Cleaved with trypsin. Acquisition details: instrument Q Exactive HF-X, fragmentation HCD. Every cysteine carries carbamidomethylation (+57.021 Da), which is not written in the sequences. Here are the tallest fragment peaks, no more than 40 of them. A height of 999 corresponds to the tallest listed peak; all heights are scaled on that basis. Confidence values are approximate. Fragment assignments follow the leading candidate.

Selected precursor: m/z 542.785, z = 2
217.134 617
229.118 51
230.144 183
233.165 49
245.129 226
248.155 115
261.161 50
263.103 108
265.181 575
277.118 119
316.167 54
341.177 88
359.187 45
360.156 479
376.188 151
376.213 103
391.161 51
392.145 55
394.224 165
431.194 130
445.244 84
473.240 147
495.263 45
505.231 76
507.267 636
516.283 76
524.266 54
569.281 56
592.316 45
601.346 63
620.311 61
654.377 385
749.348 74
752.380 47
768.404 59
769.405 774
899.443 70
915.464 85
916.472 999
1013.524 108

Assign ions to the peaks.
| m/z | ion |
|---|---|
| 265.18 | y2 |
| 394.22 | y3 |
| 654.38 | y5 |
| 769.41 | y6 |
| 916.47 | y7 |
| 1013.52 | y8 |
| 507.27 | y8^2 |
| 316.17 | b3 |
| 431.19 | b4 |
| 248.16 | y2-NH3 |
| 376.21 | y3-H2O |
| 524.27 | y4-NH3 |
| 752.38 | y6-NH3 |
| 899.44 | y7-NH3 |
| 217.13 | int(PF-CO) |
| 229.12 | int(DL) |
| 233.17 | int(LF-CO) |
| 245.13 | int(PF) |
| 261.16 | int(LF) |
| 263.10 | int(FD) |
| 277.12 | int(FE) |
| 360.16 | int(PFD) |
| 376.19 | int(FDL) |
| 391.16 | int(FEN) |
| 473.24 | int(PFDL) |
| 505.23 | int(DLFE) |
| 620.31 | int(PFDLF) |
| 749.35 | int(PFDLFE) |

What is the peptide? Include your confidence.
APFDLFENK[Label:2H(4)] 99%